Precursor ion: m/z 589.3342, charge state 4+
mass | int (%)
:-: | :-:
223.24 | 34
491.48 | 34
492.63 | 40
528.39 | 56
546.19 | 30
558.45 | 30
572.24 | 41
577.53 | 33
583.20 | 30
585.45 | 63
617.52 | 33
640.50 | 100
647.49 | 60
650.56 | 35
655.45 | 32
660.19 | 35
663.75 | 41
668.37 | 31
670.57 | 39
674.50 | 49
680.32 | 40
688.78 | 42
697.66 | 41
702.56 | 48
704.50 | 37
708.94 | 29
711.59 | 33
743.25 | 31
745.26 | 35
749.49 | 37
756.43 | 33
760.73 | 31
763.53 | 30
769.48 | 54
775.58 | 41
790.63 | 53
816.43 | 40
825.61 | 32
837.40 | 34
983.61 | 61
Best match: HIDAPLKWNPAKPHVIGYAVK (prob. 0.99)
Calculated mass: 2353.3059 Da | Precursor error: +0.8 ppm | Matched intensity: 30% | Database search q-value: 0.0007 | Source protein: Thiol S-methyltransferase TMT1A-like (LOC110074168, A0A6J0STR3) | Organism: Pogona vitticeps | Observed mass: 2353.308 Da
Fragment assignments: 223.24 a(2), 583.20 y(11)-H2O^2, 640.50 y(12)^2 or y(17)^3, 647.49 b(6), 650.56 y(6), 697.66 y(13)^2, 749.49 y(7), 775.58 b(7), 790.63 y(14)^2, 983.61 y(9)

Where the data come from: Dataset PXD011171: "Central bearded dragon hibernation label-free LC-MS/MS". Derived from Pogona vitticeps. Proteolysis was carried out with trypsin. Tandem mass spectra were obtained on Orbitrap Fusion Lumos. Expect fragment mass errors of up to 0.5 m/z.